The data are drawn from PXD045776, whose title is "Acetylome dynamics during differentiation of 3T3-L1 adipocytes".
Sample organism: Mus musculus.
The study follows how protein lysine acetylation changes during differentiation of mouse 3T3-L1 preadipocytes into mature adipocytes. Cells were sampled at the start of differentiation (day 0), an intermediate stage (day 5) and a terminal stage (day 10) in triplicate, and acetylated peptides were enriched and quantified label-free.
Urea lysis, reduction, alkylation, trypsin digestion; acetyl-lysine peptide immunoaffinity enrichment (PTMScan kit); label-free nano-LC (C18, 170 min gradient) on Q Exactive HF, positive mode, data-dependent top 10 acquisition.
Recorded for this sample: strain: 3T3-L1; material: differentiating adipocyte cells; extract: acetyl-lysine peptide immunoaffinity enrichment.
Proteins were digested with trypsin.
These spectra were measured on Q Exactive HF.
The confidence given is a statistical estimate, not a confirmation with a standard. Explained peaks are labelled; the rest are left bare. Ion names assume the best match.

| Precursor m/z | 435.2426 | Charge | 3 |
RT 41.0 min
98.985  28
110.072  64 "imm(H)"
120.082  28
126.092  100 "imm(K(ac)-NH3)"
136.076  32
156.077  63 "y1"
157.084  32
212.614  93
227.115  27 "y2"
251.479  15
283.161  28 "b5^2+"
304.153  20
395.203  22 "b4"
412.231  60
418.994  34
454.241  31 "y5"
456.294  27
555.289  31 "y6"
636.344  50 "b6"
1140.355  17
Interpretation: HSAVK(ac)ALTGGIAH
Confidence: 0.99
Theoretical neutral mass: 1302.7044 Da
Mass error: +1.2 ppm
Explained intensity: 52%
Bonds covered: 7 of 12
Species: Mus musculus
Neutral mass: 1302.706 Da